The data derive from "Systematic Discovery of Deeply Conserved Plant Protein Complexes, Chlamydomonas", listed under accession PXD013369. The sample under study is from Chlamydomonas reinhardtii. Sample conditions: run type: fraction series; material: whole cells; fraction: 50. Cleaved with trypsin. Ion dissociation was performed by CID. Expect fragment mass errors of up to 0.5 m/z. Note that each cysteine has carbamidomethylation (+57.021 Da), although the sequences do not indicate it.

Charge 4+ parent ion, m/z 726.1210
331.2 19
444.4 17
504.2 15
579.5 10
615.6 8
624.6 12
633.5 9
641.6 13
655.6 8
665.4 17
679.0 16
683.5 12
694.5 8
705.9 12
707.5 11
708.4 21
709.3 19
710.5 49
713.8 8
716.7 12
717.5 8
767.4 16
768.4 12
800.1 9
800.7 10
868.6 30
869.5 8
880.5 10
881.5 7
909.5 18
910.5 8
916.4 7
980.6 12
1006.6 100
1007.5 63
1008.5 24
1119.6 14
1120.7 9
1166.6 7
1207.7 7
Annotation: 504.2 = y4, 633.5 = y5, 909.5 = y7, 980.6 = y8, 1166.6 = y9, 679.0 = y17^3, 624.6 = b6, 800.1 = b15^2, 641.6 = b17^3, 665.4 = b18^3, 705.9 = b13-H2O^2, 868.6 = b8 or b16^2, 910.5 = y7 M+1
Ranking:
1. RPAAEVEDAKTM(+15.99)IAVHWAYLEPM(+15.99)LK (prob. 0.90)
Modifications: oxidation on M12 and oxidation on M23 | Theoretical neutral mass: 2900.4565 Da | Share of listed intensity explained: 26% | Backbone bonds with an ion: 8 of 24 | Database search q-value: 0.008 | Measured neutral mass: 2900.455 Da